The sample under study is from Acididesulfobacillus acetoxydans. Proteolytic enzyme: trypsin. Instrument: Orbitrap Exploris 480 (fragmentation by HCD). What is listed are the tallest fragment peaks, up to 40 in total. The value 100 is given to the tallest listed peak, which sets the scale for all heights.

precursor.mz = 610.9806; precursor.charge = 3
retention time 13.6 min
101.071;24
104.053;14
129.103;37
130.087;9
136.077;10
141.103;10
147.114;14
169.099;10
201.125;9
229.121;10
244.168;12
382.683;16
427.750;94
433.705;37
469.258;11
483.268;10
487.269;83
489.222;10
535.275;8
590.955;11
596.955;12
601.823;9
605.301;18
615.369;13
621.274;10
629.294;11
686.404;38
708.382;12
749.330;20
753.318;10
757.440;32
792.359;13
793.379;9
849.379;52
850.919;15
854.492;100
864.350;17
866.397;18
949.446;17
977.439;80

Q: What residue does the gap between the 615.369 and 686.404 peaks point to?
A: Gap of 71.035 observed, consistent with residue mass 71.037 for alanine (A).

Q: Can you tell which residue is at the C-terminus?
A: Lysine, symbol K.

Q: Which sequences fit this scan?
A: LDERDYGQPAAKPGWK - almost certain

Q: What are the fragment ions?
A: 101.071 [immonium Q], 129.103 [y1-H2O], 130.087 [y1-NH3], 136.077 [immonium Y], 141.103 [internal-PA-CO], 147.114 [y1], 169.099 [internal-PA], 201.125 [a2], 229.121 [b2], 427.750 [y8²⁺], 469.258 [y4-H2O], 483.268 [y9-NH3²⁺], 487.269 [y4], 489.222 [b8²⁺], 601.823 [y11²⁺], 605.301 [p-NH3³⁺], 615.369 [y5], 629.294 [b5], 686.404 [y6], 757.440 [y7], 792.359 [b6], 849.379 [b7], 850.919 [y15-NH3²⁺], 854.492 [y8], 949.446 [a8], 977.439 [b8]